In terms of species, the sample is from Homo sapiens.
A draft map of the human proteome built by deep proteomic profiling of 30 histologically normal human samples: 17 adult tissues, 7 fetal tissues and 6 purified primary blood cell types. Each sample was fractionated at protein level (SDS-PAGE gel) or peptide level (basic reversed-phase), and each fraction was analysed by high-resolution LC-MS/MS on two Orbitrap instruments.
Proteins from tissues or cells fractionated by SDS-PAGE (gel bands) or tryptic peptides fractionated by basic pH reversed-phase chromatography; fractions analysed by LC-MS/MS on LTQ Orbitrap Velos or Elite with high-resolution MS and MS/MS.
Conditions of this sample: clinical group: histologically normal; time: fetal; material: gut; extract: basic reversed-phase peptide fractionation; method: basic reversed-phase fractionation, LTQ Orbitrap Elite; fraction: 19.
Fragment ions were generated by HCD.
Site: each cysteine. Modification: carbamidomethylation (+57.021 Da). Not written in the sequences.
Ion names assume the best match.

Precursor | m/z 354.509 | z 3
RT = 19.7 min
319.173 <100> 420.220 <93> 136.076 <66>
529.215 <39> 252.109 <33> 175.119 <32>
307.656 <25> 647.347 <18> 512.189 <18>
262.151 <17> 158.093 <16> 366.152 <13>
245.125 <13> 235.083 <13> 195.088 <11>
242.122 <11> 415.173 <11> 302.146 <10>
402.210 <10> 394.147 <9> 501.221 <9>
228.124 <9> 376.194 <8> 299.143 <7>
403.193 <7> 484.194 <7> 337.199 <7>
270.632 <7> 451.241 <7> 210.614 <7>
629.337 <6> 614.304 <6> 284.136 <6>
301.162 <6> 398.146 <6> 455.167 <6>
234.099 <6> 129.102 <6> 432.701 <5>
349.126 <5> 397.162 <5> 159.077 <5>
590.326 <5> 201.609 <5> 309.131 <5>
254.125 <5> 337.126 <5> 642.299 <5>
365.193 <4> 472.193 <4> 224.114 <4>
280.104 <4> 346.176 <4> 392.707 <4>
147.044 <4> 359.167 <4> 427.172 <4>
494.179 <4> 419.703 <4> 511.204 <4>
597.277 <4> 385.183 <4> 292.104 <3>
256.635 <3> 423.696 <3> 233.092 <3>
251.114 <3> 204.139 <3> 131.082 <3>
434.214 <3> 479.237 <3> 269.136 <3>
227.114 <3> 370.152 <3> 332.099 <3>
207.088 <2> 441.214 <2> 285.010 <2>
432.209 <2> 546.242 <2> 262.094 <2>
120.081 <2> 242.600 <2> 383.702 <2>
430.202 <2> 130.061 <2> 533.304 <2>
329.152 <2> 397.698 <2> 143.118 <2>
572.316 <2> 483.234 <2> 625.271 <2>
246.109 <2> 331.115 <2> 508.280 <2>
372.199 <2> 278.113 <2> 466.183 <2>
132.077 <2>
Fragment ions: int. TG-CO (131.082) | Y immonium (136.076) | y1-NH3 (158.093) | int. TG (159.077) | y1 (175.119) | int. HG (195.088) | y4-H2O 2+ (201.609) | y4 2+ (210.614) | int. NH-CO (224.114) | y2-NH3 (245.125) | int. TGS (246.109) | int. NH (252.109) | y2 (262.151) | b2 (278.113) | y3-H2O (301.162) | y3-NH3 (302.146) | int. NHG (309.131) | y3 (319.173) | int. HGGI (365.193) | int. NHGG (366.152) | y8-H2O 2+ (383.702) | y8 2+ (392.707) | b3-H2O (397.162) | b3-NH3 (398.146) | y4-H2O (402.210) | y4-NH3 (403.193) | b3 (415.173) | y4 (420.220) | y9-NH3 2+ (441.214) | b4-NH3 (455.167) | b4 (472.193) | a5 (501.221) | b5-H2O (511.204) | b5-NH3 (512.189) | b5 (529.215) | y5 (533.304) | y6-H2O (572.316) | y6 (590.326) | a6 (614.304) | b6-NH3 (625.271) | y7-H2O (629.337) | b6 (642.299) | y7 (647.347)
Best match: YNHGGITGSR
Certainty: 0.99
Close rivals: n/a
Modified residues: none
Matched intensity: 71%
Protein match: IgGFc-binding protein (FCGBP, Q9Y6R7)
Taxon: Homo sapiens
Residues the ladder does not order: Y1-N2